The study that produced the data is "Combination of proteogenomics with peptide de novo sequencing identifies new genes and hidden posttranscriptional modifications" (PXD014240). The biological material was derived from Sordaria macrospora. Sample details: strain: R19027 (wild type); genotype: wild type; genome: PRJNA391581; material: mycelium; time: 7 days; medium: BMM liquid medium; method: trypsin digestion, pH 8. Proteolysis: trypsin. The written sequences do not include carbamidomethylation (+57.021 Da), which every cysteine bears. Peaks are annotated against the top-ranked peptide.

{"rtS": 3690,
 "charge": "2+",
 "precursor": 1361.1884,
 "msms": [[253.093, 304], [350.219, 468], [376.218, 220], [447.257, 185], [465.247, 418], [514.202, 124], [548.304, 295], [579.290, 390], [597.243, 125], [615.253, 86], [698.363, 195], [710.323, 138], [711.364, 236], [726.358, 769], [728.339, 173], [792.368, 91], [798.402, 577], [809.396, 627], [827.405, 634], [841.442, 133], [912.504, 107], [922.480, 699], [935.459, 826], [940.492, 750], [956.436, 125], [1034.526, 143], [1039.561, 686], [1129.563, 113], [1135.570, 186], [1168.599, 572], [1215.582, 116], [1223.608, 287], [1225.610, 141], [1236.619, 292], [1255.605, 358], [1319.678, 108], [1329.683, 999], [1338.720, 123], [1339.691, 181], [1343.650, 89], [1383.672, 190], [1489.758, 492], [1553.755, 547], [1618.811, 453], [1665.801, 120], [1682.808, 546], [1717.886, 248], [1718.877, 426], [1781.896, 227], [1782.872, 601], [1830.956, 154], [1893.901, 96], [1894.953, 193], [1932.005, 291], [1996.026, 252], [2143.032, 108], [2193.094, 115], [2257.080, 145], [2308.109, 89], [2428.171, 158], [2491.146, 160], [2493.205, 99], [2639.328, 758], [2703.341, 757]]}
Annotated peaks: 253.093 (internal HD), 350.219 (b3), 376.218 (y3), 447.257 (y4), 465.247 (b4), 514.202 (internal HDNF), 548.304 (y5), 579.290 (b5), 698.363 (a6), 711.364 (y6), 726.358 (b6), 798.402 (y7), 809.396 (b7-H2O), 827.405 (b7), 922.480 (b8-H2O), 935.459 (y8), 940.492 (b8), 1034.526 (y9), 1039.561 (b9), 1129.563 (b20-NH3++), 1135.570 (y10), 1168.599 (b10), 1215.582 (b22-NH3++), 1225.610 (b11), 1236.619 (y11), 1338.720 (b12), 1383.672 (y12), 1489.758 (y14-CH4SO), 1553.755 (y14), 1618.811 (y15-CH4SO), 1665.801 (y15-NH3), 1682.808 (y15), 1717.886 (y16-CH4SO), 1718.877 (y16-CH4SO isotope), 1781.896 (y16), 1830.956 (y17-CH4SO), 1894.953 (y17), 1932.005 (y18-CH4SO), 1996.026 (y18)
Top candidate: VIHDNFTIVEGLM[Oxidation]TTVHSYTATQK (prob. 0.99)
Modifications: oxidation on M13; Calculated mass: 2720.3480 Da; Intensity explained: 70%; Bonds covered: 19 of 23; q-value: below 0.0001